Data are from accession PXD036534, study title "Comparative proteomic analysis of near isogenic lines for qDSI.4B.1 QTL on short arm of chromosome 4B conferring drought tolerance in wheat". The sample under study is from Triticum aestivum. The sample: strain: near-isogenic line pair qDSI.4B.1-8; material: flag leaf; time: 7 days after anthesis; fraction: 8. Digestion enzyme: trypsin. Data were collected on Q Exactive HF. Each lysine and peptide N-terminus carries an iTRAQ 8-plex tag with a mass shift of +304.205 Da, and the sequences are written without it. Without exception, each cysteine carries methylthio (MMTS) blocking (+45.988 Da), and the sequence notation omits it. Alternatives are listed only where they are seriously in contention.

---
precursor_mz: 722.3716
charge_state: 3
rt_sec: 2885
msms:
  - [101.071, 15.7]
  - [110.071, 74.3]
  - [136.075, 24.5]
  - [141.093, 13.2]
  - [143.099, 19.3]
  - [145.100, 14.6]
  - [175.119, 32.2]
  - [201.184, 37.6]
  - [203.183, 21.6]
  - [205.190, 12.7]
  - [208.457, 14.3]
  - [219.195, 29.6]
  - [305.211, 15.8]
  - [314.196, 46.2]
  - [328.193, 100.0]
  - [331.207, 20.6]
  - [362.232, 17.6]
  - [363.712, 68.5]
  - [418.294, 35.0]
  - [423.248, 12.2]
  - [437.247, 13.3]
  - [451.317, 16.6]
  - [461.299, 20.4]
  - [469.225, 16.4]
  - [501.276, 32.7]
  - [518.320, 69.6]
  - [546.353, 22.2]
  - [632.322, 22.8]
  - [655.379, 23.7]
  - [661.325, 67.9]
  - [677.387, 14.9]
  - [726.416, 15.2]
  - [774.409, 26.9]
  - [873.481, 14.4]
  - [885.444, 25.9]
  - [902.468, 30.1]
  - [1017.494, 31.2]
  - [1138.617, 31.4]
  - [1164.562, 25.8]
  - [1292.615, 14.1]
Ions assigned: 175.119 is y1 | 331.207 is y3 | 661.325 is y7 | 774.409 is y8 | 902.468 is y9 | 1017.494 is y10 | 1164.562 is y11 | 1292.615 is y12 | 362.232 is b1 | 461.299 is b2 | 518.320 is b3 | 655.379 is b4 | 328.193 is b4++ | 726.416 is b5 | 363.712 is b5++ | 873.481 is b6 | 437.247 is b6++ | 501.276 is b7++ | 632.322 is b9++ | 885.444 is y9-NH3 | 101.071 is imm(Q) | 110.071 is imm(H) | 305.211 is intact tag
ID: GVGHAFQFDQLGSGEGVR (prob. 0.99)
Monoisotopic mass: 2164.0968 Da | Precursor mass error: -1.8 ppm | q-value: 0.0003